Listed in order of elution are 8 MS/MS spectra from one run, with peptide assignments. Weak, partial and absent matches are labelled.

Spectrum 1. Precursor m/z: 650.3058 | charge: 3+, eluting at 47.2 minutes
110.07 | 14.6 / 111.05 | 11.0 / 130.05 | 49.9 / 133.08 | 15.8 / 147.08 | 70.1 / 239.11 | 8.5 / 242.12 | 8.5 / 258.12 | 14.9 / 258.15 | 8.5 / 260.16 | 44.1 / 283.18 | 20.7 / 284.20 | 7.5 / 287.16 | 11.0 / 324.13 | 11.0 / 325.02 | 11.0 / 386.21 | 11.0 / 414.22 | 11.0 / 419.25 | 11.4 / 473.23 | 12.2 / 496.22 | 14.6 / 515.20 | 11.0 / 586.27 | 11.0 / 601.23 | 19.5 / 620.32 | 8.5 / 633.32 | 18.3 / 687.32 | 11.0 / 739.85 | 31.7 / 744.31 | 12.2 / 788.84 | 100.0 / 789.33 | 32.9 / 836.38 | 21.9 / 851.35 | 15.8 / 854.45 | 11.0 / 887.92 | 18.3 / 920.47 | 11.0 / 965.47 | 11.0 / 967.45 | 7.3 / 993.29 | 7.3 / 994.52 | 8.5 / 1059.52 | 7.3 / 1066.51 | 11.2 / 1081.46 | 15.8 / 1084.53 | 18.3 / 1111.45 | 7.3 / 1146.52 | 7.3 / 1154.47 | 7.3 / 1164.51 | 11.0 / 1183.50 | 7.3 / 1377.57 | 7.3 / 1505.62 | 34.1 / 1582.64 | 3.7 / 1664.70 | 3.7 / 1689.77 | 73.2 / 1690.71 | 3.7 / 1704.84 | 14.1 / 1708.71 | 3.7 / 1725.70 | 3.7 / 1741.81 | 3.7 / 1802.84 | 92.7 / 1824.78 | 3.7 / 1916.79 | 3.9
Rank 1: TRSS[+79.9663]PELTETHGEALLQ
Reliability: medium
Runners-up: TRS[+79.9663]SPELTETHGEALLQ - very low
The doubt is over which residue is modified.
Observed mass: 1947.896 Da
Fragment ions, taking the likeliest candidate: Imm-H 110.07, y1-NH3 130.05, y1 147.08, internal TH 239.11, b2 258.15, y2 260.16, internal HGE 324.13, b14-H3PO4 2+ 739.85, b13-H2O 2+ 744.31, b14 2+ 788.84, b15-H2O 2+ 836.38, b7 851.35, b8-H3PO4 854.45, b9 1081.46, b10-H3PO4 1084.53, b10-H2O 1164.51, b13 1505.62, b15 1689.77, b16-H3PO4 1704.84, b16 1802.84

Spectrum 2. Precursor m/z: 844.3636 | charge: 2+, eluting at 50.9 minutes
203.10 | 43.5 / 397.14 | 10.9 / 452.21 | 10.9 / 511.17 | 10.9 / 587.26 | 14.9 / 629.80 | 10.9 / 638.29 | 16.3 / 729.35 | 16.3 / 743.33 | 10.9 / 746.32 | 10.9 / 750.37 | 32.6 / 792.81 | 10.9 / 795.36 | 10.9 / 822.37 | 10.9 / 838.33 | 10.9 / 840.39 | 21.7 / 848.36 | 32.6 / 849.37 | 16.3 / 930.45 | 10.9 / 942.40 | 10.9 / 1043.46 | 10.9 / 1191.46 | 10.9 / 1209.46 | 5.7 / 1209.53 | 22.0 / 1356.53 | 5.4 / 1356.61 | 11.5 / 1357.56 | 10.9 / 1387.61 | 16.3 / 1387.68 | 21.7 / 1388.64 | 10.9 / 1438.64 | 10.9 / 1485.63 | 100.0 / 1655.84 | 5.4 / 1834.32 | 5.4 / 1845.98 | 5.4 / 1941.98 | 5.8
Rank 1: SKT[+79.9663]PEPQPTYFEPS
Reliability: low
Runners-up: S[+79.9663]KTPEPQPTYFEPS - very low
The doubt is over which residue is modified.
Observed mass: 1686.713 Da
Fragment ions, taking the likeliest candidate: y2 203.10, b11-H3PO4 2+ 629.80, internal PTYFE 638.29, y6 743.33, b7-H3PO4 750.37, y7-H2O 822.37, y7 840.39, b7 848.36, b10 1209.53, b11 1356.61, b12-H3PO4 1387.68, b12 1485.63

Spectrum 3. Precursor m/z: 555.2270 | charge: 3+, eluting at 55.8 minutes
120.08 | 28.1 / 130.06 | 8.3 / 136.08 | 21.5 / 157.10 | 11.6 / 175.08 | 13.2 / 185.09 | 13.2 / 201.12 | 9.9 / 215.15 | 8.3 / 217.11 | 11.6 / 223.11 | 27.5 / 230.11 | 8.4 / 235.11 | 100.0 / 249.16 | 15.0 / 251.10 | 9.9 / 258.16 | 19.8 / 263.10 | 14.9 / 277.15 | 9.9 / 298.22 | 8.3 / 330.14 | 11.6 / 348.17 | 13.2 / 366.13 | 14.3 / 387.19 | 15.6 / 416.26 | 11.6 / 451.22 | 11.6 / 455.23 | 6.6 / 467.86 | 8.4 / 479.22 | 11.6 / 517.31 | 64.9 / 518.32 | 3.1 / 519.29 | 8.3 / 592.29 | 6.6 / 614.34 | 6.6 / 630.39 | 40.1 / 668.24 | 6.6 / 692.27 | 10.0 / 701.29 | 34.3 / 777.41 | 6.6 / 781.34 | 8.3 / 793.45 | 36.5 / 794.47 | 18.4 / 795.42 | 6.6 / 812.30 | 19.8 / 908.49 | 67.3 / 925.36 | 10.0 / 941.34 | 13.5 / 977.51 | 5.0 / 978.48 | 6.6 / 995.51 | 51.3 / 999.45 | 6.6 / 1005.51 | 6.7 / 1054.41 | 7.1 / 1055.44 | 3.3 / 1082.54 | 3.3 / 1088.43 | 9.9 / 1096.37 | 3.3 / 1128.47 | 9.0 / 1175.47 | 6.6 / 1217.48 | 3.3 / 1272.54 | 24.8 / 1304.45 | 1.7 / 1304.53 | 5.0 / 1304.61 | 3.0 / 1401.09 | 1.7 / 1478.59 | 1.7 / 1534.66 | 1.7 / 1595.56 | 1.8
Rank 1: DFPSYIEC[+305.0682]QEK
Reliability: fairly high
Runners-up: none close
Chemical formula: C70H102N16O27S2 | Observed mass: 1662.659 Da | Order taken from the database: D1-F2, C8-K11
Fragment ions: Imm-F 120.08, Imm-Y 136.08, a2 235.11, b2 263.10, y3-NH3 387.19, y9 3+ 467.86, y9-H2O 2+ 692.27, y9 2+ 701.29, y4 812.30, y5 941.34, y6 1054.41, y7 1217.48, y8 1304.53

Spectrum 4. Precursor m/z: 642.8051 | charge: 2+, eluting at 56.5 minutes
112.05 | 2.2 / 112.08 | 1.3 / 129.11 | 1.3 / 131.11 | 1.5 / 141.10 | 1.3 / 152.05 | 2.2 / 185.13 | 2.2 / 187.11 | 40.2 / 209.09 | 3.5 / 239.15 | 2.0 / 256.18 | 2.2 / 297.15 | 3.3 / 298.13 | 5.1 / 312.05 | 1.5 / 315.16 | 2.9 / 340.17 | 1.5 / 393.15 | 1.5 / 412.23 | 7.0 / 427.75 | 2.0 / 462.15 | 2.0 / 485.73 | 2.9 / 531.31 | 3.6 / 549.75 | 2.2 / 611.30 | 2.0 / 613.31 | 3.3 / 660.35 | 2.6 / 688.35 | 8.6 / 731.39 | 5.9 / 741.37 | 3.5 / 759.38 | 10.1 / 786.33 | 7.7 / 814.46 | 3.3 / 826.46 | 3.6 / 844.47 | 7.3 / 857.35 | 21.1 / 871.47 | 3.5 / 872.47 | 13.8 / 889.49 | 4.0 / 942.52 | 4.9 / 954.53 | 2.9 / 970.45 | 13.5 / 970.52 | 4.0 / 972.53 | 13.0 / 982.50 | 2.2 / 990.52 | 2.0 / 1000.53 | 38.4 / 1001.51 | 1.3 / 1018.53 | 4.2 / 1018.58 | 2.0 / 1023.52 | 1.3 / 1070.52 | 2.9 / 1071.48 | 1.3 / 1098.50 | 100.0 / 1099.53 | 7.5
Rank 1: RVSS[+79.9663]FEALQPA
Reliability: low
Runners-up: RVS[+79.9663]SFEALQPA - low
The doubt is over which residue is modified.
Observed mass: 1283.596 Da
Fragment ions, taking the likeliest candidate: internal AL 185.13, y2 187.11, b2-NH3 239.15, b2 256.18, y3-H2O 297.15, y3 315.16, b4-H3PO4 412.23, b8 2+ 485.73, b9 2+ 549.75, y6-NH3 611.30, b6-H3PO4 688.35, b7-H3PO4 759.38, b7 857.35, b8-H3PO4 872.47, b8 970.45, b9-H3PO4 1000.53, b9 1098.50

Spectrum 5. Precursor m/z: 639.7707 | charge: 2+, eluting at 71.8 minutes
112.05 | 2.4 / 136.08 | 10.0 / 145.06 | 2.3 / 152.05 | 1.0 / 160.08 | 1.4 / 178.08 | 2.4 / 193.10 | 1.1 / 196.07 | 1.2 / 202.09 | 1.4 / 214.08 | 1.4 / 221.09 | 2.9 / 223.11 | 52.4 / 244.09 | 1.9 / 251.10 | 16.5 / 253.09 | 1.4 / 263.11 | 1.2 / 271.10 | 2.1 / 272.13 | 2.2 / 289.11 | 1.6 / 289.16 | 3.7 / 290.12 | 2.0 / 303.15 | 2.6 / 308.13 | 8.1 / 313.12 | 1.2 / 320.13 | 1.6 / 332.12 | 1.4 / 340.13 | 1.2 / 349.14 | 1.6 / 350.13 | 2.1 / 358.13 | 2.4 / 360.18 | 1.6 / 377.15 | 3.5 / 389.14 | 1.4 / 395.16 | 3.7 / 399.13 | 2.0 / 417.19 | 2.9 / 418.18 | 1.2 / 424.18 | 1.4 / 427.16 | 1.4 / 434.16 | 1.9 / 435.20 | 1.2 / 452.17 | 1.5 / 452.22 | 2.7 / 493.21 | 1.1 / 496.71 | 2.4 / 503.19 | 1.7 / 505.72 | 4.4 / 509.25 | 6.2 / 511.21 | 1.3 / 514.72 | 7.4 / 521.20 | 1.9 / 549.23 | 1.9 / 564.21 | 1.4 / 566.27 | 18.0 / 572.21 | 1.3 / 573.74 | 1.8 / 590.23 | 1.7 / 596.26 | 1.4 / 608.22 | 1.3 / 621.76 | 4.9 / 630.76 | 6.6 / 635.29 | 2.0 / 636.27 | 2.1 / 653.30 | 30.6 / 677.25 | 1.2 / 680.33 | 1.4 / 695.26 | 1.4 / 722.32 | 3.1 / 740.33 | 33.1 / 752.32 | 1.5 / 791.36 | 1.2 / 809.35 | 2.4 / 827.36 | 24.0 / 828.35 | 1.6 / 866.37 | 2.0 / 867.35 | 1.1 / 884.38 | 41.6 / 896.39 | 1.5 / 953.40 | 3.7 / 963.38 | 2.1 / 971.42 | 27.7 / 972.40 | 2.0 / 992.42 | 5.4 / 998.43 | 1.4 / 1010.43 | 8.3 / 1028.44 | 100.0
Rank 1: not identified
Observed mass: 1277.527 Da

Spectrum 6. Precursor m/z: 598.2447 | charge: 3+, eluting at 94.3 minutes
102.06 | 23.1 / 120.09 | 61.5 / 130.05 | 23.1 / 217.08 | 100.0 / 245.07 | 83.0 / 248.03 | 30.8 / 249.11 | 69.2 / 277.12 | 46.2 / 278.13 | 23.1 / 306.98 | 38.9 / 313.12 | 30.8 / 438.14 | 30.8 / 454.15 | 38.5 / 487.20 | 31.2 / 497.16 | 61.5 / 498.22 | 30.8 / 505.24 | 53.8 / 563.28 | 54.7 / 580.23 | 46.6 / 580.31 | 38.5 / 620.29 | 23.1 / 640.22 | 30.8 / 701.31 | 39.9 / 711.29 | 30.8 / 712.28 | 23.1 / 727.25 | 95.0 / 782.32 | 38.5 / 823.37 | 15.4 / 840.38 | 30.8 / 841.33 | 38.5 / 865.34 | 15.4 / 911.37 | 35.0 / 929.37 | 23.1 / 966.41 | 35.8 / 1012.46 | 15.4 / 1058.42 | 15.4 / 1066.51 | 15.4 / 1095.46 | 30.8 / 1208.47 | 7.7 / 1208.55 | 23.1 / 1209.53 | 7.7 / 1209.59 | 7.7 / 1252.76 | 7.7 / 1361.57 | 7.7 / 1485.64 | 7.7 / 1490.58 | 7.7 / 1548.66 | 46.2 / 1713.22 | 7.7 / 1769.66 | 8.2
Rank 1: DEFELTM[+15.9949]ALSGC[+305.0682]R
Reliability: fairly high
Runners-up: none close
Chemical formula: C71H113N19O29S3 | Observed mass: 1791.712 Da | Order taken from the database: D1-E2, E4-L5, A8-L9, G11-R13
Fragment ions: a2 217.08, b2 245.07, y8 2+ 580.23, y3 640.22, y10 2+ 701.31, y4 727.25, y6 911.37, y7 1058.42, y8-CH4SO 1095.46, y11 1548.66

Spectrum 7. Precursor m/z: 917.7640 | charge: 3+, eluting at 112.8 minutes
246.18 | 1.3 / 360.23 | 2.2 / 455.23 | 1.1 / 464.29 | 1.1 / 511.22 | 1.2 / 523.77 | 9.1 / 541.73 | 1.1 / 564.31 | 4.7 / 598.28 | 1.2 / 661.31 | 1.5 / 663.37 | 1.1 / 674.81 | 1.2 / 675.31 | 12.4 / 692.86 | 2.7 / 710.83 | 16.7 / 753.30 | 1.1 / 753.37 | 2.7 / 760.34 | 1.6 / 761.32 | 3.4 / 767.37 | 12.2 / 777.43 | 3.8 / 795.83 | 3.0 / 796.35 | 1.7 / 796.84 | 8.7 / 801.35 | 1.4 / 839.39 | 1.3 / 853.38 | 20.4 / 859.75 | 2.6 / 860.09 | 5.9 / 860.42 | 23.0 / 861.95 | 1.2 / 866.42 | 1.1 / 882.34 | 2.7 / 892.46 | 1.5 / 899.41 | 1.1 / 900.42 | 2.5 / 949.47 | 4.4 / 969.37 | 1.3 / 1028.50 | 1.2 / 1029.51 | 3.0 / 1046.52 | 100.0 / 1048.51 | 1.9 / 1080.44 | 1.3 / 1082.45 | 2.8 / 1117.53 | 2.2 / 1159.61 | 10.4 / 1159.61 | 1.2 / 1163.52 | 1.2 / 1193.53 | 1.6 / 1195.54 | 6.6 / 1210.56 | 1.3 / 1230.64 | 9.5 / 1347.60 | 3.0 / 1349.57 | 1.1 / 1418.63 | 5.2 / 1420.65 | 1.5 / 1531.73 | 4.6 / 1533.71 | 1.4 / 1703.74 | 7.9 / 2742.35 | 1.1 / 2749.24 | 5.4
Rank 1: DC[+57.0215]LLSDPLRAEASQIISALC[+305.0682]DR
Reliability: very low
Runners-up: none close
Observed mass: 2750.270 Da
Fragment ions: y7 2+ 541.73, y8 2+ 598.28, y12-H2O 2+ 796.84, b7 801.35, y5 882.34, y6 969.37, y7 1082.45, y8 1195.54

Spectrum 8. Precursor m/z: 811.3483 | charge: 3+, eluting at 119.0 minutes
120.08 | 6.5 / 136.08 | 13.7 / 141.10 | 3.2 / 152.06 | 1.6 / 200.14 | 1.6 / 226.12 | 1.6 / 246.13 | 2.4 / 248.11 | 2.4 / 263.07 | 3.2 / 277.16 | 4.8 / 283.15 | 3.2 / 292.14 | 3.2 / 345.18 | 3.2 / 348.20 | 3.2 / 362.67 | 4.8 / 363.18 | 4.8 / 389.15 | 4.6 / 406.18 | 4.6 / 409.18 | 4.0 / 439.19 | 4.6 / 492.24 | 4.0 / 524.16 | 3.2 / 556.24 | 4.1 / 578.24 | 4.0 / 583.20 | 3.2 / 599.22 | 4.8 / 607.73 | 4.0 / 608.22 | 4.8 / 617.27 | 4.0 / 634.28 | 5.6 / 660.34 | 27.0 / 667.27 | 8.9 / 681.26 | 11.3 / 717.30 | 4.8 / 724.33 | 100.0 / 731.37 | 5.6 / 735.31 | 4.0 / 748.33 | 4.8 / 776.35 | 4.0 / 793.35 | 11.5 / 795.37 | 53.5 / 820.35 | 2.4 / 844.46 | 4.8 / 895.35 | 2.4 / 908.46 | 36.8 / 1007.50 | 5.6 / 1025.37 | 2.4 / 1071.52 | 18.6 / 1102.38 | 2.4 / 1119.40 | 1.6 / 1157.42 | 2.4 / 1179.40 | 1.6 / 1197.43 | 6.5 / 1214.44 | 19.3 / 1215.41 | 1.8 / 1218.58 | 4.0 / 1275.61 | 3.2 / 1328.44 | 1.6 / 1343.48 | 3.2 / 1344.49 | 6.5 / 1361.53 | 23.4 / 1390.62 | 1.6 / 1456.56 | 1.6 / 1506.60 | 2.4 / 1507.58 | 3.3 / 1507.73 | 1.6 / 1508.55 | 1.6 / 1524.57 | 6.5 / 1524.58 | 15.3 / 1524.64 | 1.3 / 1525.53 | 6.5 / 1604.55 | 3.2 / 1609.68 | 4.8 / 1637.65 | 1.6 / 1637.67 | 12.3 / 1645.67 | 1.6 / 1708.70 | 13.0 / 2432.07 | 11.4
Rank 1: QYNLDNMM[+31.9898]DGFYIAPAFM[+15.9949]DK
Reliability: low
Runners-up: QYNLDNM[+31.9898]MDGFYIAPAFM[+15.9949]DK - low
The doubt is over which residue is modified.
Observed mass: 2431.023 Da
Fragment ions, taking the likeliest candidate: Imm-F 120.08, Imm-Y 136.08, internal M[+15.9949]D 263.07, y6 2+ 362.67, b3-NH3 389.15, b3 406.18, y3 409.18, y4-CH4SO 492.24, y4 556.24, b5 634.28, y6-CH4SO 660.34, y6 724.33, y7-CH4SO 731.37, b6 748.33, y7 795.37, y8-CH4SO 844.46, y8 908.46, b8-NH3 1025.37, y9 1071.52, b9 1157.42, b10-NH3 1197.43, b10 1214.44, y10 1218.58, y11 1275.61, b11-H2O 1343.48, b11-NH3 1344.49, b11 1361.53, y12 1390.62, b12-NH3 1507.58, b12 1524.58, b13 1637.67, b14 1708.70

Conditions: Organism of origin: Arabidopsis thaliana. Cleavage enzyme: trypsin. Instrument = TripleTOF 5600.